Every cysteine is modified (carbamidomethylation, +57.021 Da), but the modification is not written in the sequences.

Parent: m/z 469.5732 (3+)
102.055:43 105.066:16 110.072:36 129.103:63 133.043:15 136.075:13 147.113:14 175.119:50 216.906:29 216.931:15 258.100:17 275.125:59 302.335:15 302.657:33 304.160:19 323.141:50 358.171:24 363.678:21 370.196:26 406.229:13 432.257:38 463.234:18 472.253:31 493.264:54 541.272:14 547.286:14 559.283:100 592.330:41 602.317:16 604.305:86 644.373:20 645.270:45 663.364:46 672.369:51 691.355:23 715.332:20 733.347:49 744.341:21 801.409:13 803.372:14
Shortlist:
1. HHPSADVAVSSTAK: 99%
Formula: C59H95N19O21
Precursor error: +2.0 ppm
Matched intensity: 34%
Backbone bonds with an ion: 7 of 13
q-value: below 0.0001
Precursor neutral mass: 1405.698 Da
Order taken from the database: P3-D6, S11-A13
Peak annotations: [(110.072, "imm. H"), (129.103, "y1-H2O"), (147.113, "y1"), (275.125, "b2"), (323.141, "b6++"), (406.229, "y4"), (493.264, "y5"), (592.330, "y6"), (645.270, "b6"), (663.364, "y7"), (744.341, "b7")]
Further peaks fit a co-eluting peptide: LRSDSLEGDKER (3+, m/z 468.91): y1 175.119, y2 304.160, y3 432.257, b4 472.253, y4 547.286, b5 559.283, y5 604.305, b6 672.369, y6 733.347, b7 801.409

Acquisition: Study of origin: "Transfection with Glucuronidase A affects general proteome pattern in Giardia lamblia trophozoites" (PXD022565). The analysed material came from Giardia duodenalis assemblage B. Sample conditions: strain: WBC6; material: trophozoites; genotype: wild type (untransfected); medium: modified TYI-S-33. Protease used: trypsin. The fragmentation method was HCD, and the measurements were made on Q Exactive HF.